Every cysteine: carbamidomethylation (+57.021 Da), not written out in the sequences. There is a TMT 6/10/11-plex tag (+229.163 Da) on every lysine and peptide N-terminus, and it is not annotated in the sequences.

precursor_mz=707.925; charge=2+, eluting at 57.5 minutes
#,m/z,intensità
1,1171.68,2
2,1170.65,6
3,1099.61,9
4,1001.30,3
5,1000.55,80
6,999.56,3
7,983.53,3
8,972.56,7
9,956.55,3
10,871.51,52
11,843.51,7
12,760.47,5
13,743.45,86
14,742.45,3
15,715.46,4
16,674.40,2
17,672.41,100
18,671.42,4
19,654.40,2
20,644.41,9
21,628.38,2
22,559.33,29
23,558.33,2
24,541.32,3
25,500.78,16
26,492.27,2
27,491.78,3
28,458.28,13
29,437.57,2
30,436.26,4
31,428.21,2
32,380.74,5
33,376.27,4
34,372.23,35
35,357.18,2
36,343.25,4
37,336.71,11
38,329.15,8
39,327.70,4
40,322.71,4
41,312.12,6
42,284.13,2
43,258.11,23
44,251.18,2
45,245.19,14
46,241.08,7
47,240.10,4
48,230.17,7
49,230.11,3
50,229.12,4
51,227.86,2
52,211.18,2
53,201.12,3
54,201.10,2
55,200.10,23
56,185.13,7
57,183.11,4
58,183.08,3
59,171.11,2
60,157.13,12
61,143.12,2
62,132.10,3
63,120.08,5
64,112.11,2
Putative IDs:
* LDTLAQEVALL	almost certain, 99%
Molecular formula: C61[13C]4H112N13[15N]O20
Monoisotopic mass: 1413.8282 Da
Bond coverage: 10 of 10
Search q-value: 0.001
Source protein: Tetranectin (CLEC3B, P05452)
Measured neutral mass: 1413.835 Da
Peak identities: b4 672.41 | b5 743.45 | b7 1000.55 | b6 871.51 | b3 559.33 | int AQ 200.10 | int QE 258.11 | y2 245.19 | b2 458.28 | int LA-CO 157.13 | a4 644.41 | b8 1099.61 | int AQE 329.15 | whole tag 230.17 | a7 972.56 | int LA 185.13 | b9 1170.65 | int EV 229.12 | a5 715.46 | int QE-H2O 240.10 | b1 343.25 | int EV-CO 201.12 | b7-NH3 983.53 | y1 132.10 | b3-H2O 541.32 | int QE-CO 230.11 | b4-H2O 654.40 | int QEV 357.18 | int VA-CO 143.12 | int VA 171.11 | int AQEV 428.21

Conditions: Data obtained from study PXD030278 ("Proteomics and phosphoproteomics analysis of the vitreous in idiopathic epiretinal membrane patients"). The sample material stems from Homo sapiens. The sample: material: vitreous humor. Proteins were digested with trypsin. Fragmentation was carried out by HCD, with Orbitrap Exploris 480 as the instrument.